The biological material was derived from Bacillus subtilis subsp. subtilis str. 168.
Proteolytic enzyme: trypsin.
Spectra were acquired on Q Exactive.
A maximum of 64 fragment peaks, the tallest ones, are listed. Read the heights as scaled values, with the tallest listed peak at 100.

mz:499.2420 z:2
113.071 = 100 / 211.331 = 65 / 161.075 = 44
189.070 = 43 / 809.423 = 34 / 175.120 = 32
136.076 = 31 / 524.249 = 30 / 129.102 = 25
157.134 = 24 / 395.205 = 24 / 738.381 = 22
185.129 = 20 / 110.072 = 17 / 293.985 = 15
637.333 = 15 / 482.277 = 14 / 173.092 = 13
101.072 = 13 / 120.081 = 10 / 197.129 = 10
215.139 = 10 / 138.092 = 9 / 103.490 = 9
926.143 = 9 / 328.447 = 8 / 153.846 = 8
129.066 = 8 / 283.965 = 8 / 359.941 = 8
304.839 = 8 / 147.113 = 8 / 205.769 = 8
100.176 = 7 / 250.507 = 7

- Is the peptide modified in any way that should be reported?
  No, nothing to report.

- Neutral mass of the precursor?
  996.469 Da [(m/z − 1.00728) × 2].

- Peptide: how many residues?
  Peptide length = 9 residues.

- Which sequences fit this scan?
  1. GMATLEGYR	near certain

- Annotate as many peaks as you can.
    136.076 immonium Y
  161.075 a2
  175.120 y1
  189.070 b2
  395.205 y3
  524.249 y4
  637.333 y5
  738.381 y6
  809.423 y7

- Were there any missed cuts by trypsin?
  Zero missed sites.